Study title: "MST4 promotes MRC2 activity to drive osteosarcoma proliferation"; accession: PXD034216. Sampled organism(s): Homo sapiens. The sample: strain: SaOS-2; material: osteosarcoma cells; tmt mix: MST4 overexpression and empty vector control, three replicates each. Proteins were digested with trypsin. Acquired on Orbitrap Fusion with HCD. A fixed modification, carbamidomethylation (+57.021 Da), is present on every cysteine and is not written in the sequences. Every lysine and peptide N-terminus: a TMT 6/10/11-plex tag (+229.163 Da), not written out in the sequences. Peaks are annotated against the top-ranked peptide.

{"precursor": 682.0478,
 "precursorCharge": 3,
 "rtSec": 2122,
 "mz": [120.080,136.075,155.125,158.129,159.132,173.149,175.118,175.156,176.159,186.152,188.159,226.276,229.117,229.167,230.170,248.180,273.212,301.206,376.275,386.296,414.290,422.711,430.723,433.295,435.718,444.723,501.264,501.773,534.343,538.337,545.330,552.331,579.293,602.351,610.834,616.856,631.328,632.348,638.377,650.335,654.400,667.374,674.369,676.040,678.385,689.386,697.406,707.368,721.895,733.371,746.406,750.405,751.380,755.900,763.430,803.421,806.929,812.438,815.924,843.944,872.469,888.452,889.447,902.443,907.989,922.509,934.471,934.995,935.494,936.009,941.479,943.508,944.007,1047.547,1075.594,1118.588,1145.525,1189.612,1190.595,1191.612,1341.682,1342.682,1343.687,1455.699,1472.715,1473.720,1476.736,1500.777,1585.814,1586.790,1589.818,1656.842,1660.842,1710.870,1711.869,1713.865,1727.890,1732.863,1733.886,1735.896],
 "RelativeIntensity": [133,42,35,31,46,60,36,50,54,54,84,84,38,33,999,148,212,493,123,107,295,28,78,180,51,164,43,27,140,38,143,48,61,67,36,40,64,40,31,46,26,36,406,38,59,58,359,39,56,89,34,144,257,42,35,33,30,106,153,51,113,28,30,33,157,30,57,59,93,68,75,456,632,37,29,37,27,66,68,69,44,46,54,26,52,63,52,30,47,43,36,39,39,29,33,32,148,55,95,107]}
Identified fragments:
136.075: Imm-Y
230.170: cleaved tag
273.212: a1
301.206: b1
376.275: y1
386.296: a2
414.290: b2
433.295: y2
534.343: y3
545.330: b3
552.331: b7++
602.351: b4
616.856: b8++
674.369: b9++
676.040: p-H2O+++
678.385: y8++
689.386: b5
697.406: y4
721.895: y9++
746.406: b6
750.405: y10++
755.900: b10++
806.929: y11-H2O++
812.438: y5
815.924: y11++
872.469: y12++
941.479: y6
Sequences that fit:
#1 AIMGSGKEDYTGK - 99%
Modifications: only the fixed ones | Intensity explained: 47% | Bonds covered: 12 of 12 | Source protein: Spermine synthase (SMS, P52788) | Neutral mass: 2043.122 Da | Residues the ladder does not order: none